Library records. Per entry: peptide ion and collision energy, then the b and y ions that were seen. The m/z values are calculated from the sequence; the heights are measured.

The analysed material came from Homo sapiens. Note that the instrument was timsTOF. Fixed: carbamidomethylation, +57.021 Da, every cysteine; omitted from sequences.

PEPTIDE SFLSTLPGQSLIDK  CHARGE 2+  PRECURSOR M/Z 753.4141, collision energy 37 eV
235.108	8	b2
262.140	24	y2
348.192	29	b3
375.224	17	y3
435.224	11	b4
488.308	15	y4
536.271	20	b5
575.340	17	y5
649.356	22	b6
703.398	16	y6
746.408	7	b7
760.420	10	y7
857.473	100	y8
931.488	12	b9
970.557	29	y9
1018.520	11	b10
1071.604	16	y10
1131.604	10	b11
1158.636	13	y11
1244.688	16	b12
1271.721	12	y12
1418.789	18	y13

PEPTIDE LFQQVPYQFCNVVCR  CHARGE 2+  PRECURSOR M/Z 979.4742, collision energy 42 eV
261.160	62	b2
335.150	36	y2
389.218	45	b3
434.218	65	y3
517.277	85	b4
616.345	100	b5
647.329	47	y5
713.398	33	b6
807.360	32	y6
876.461	23	b7
954.428	32	y7
1004.520	54	b8
1082.487	16	y8
1151.588	48	b9
1342.603	36	y10
1441.672	20	y11
1524.730	41	b12
1569.730	55	y12

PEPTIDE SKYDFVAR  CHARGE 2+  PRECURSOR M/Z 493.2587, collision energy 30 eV
216.134	17	b2
246.156	25	y2
345.224	14	y3
379.198	18	b3
492.293	41	y4
494.225	16	b4
607.320	28	y5
740.361	9	b6
770.383	100	y6
898.478	7	y7

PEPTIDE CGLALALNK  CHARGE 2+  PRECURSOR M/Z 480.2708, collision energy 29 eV
218.059	25	b2
261.156	35	y2
331.143	68	b3
374.240	25	y3
402.181	12	b4
445.277	35	y4
515.265	46	b5
558.361	23	y5
586.302	26	b6
629.398	100	y6
699.386	16	b7
742.482	17	y7
799.504	28	y8
813.429	14	b8

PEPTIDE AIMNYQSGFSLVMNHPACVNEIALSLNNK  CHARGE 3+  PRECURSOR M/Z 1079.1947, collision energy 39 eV
261.156	52	y2
316.169	71	b3
375.199	68	y3
430.212	50	b4
575.315	30	y5
593.275	79	b5
688.399	94	y6
721.334	34	b6
759.436	45	y7
808.366	42	b7
840.430	71	y15^2
865.387	22	b8
897.452	57	y16^2
962.972	92	y17^2
1012.456	32	b9
1012.506	28	y18^2
1099.488	40	b10
1112.564	100	y20^2
1182.532	55	b21^2
1186.099	63	y21^2
1212.572	22	b11
1214.609	55	y22^2
1214.674	28	y11
1239.074	50	b22^2
1258.125	100	y23^2
1311.640	33	b12
1322.155	65	y24^2
1331.135	30	b24^2
1374.651	54	b25^2
1403.686	42	y25^2
1460.708	38	y26^2
1526.228	33	y27^2

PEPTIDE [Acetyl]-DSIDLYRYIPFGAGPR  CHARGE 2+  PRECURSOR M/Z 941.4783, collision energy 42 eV
272.172	100	y2
457.252	41	y5
701.373	52	y7
1181.584	64	b9
1278.636	63	b10
1296.685	61	y11
1425.705	48	b11

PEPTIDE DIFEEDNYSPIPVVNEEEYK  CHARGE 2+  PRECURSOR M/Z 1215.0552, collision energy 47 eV
439.219	75	y3
568.261	41	y4
697.304	21	y5
749.299	46	b6
811.347	73	y6
863.342	61	b7
910.415	39	y7
1009.484	55	y8
1026.405	33	b8
1106.536	100	y9
1113.437	53	b9
1316.673	63	y11
1323.574	82	b11
1403.705	24	y12
1618.764	56	b14